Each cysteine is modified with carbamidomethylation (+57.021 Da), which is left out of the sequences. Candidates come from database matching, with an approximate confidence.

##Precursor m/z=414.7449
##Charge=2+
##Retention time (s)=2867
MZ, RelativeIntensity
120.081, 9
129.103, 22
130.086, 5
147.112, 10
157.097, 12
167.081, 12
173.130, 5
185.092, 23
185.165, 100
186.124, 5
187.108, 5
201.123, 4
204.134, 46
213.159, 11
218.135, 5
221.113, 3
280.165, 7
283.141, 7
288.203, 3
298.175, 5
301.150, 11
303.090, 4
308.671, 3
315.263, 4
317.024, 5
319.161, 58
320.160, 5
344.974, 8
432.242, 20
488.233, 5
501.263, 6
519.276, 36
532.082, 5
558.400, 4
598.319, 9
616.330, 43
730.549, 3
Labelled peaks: [(147.112, "y1"), (204.134, "y2"), (319.161, "y3"), (432.242, "y4"), (519.276, "y5"), (616.330, "y6"), (308.671, "y6 2+"), (213.159, "b2"), (129.103, "y1-H2O"), (130.086, "y1-NH3"), (186.124, "y2-H2O"), (187.108, "y2-NH3"), (301.150, "y3-H2O"), (501.263, "y5-H2O"), (598.319, "y6-H2O"), (185.165, "a2"), (157.097, "PS-CO internal"), (167.081, "PS-H2O internal"), (173.130, "SL-CO internal"), (185.092, "PS internal"), (201.123, "SL internal"), (280.165, "IPS-H2O internal"), (298.175, "IPS internal")]
Top hit: VIPSLN(+0.98)GK
Reliability: high, 99%
Close rivals: nothing close
PTMs: deamidation on N6; Formula: C37H65N9O12; Calculated monoisotopic mass: 827.4753 Da; Error: -0.0 ppm; Intensity explained: 87%; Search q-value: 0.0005; Precursor neutral mass: 827.475 Da; Stretches of unproven order: V1-I2

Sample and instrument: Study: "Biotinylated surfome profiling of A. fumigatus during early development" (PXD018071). Sample source (organism): Aspergillus fumigatus CEA10. Surface proteins of Aspergillus fumigatus were labelled with Sulfo-NHS-LC-Biotin at several developmental stages (dormant conidia, swollen conidia, germlings, hyphae). Biotinylated samples were compared with non-biotinylated controls, and PBS and SDS extracts were analysed separately. Recorded for this sample: strain: CEA10; extract: SDS buffer extract. The protease used was trypsin. These spectra were measured on Q Exactive HF.